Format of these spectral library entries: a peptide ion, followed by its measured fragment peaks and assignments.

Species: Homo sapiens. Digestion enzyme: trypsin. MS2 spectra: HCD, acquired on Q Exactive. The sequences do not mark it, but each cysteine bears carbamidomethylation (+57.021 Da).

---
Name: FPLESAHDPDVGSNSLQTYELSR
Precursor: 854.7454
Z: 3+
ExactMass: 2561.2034
Mz: [1354.6663, 1323.6310, 1259.6284, 1210.6334, 1208.5690, 1192.6666, 1160.0566, 1135.6362, 1132.5120, 1109.4874, 1096.5712, 1009.5364, 949.5019, 898.4138, 897.4431, 897.4284, 896.4514, 879.4297, 878.4412, 866.5341, 845.9468, 790.8929, 777.3488, 768.8454, 768.3979, 768.3416, 733.8347, 724.8291, 667.3443, 662.3177, 633.2963, 590.7870, 560.2824, 555.2504, 504.2792, 481.7167, 449.2091, 375.2375, 367.2356, 339.2414, 286.1772, 268.1667, 262.1521, 245.1295, 244.1665, 228.1353, 217.1344, 215.1401, 211.1453, 210.0264, 207.1140, 202.0827, 201.1245, 200.1406, 185.1657, 185.1295, 175.1198, 173.1294, 157.1343, 147.1135, 136.0764, 130.0869, 129.1029, 120.0815]
height: [318, 542, 249, 168, 272, 141, 169, 126, 121, 189, 334, 438, 129, 173, 312, 304, 999, 248, 125, 138, 129, 132, 250, 216, 734, 140, 118, 126, 413, 310, 123, 160, 125, 403, 220, 138, 149, 205, 310, 117, 322, 561, 163, 190, 239, 119, 207, 145, 145, 173, 149, 138, 221, 121, 155, 242, 396, 214, 221, 282, 433, 170, 400, 570]
ion: ["y12", null, null, null, "b11", null, null, null, null, "b10", "y9", "y8", null, null, null, null, "y7", "y7-NH3", "y7-H2O", null, null, null, "b15 2+", "b15-H2O 2+ isotope", "y6", "b15-H2O 2+", "b14 2+", "b14-H2O 2+", "y5", null, "b12 2+", null, null, "b10 2+", "y4", null, "b8 2+", "y3", null, null, null, null, "y2", "b2", null, null, "a2", null, "PL internal", null, null, "SN internal", "SL internal", null, null, null, "y1", "SL-CO internal", null, null, "imm. Y", null, null, "imm. F"]
Confidence: secure, 99%